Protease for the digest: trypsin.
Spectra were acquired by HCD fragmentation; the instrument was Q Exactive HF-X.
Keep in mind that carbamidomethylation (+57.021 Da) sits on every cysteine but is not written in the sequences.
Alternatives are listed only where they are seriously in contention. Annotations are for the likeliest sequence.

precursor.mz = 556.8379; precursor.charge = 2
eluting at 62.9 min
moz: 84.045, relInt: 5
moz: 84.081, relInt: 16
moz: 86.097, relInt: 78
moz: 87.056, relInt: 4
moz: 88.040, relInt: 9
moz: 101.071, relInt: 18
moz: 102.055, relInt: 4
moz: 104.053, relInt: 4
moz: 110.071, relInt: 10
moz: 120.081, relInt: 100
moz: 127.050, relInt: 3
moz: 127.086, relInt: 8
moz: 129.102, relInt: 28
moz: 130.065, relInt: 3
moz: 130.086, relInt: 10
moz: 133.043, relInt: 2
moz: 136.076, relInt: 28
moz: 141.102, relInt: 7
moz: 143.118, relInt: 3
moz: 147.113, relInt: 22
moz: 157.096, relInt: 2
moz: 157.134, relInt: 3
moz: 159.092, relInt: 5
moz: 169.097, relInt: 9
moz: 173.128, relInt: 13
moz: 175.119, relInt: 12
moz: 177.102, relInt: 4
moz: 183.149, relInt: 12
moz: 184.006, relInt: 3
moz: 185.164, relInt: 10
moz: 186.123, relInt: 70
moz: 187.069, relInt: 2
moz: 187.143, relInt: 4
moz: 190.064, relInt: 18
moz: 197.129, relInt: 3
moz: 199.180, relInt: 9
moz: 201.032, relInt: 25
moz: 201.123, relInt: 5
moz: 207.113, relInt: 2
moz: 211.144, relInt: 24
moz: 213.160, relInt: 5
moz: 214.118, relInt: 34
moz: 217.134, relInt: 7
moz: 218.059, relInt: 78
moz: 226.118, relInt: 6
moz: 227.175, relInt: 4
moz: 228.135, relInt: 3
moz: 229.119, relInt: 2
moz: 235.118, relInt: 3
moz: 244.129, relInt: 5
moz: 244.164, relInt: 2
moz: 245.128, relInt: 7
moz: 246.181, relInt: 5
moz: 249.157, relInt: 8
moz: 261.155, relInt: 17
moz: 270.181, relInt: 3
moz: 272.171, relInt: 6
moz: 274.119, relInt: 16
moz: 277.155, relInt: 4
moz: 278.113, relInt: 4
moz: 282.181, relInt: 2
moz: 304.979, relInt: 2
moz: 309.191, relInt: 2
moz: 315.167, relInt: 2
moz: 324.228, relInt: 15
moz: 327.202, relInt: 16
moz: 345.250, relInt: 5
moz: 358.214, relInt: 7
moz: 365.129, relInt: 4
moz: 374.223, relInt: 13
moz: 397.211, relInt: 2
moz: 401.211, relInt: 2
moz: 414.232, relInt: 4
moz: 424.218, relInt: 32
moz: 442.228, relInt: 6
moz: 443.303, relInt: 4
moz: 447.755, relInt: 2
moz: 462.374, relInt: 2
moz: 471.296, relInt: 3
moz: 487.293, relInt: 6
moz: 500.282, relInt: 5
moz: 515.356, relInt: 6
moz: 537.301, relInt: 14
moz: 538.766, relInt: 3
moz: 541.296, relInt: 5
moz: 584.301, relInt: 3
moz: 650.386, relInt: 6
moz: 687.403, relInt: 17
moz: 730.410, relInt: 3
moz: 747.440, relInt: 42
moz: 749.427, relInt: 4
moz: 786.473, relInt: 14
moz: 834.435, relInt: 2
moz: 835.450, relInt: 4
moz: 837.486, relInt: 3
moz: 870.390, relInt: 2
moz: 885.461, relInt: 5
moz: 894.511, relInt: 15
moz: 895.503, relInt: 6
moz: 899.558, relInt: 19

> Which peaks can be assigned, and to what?
147.113  y1 +K
246.181  y2 +V
345.250  y3 +V
515.356  y5 +GL
687.403  y7 +GD
786.473  y8 +V
899.558  y9 +L
214.118  b2 +NV
327.202  b3 +L
129.102  y1-H2O
130.086  y1-NH3
309.191  b3-H2O
87.056  a1
186.123  a2
270.181  int LVG
84.081  immonium K-NH3
86.097  immonium L/I
88.040  immonium D

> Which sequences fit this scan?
{"NVLVGDGLVVK": "99%"}

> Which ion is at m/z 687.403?
m/z 687.403 represents y7, namely the last 7 residues (GDGLVVK), charge 1+.

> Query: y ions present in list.
y1, y2, y3, y5, y7, y8 and y9.

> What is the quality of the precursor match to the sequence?
The theoretical m/z is 556.8373, which gives an error of +1.0 ppm.

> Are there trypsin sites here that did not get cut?
None were missed.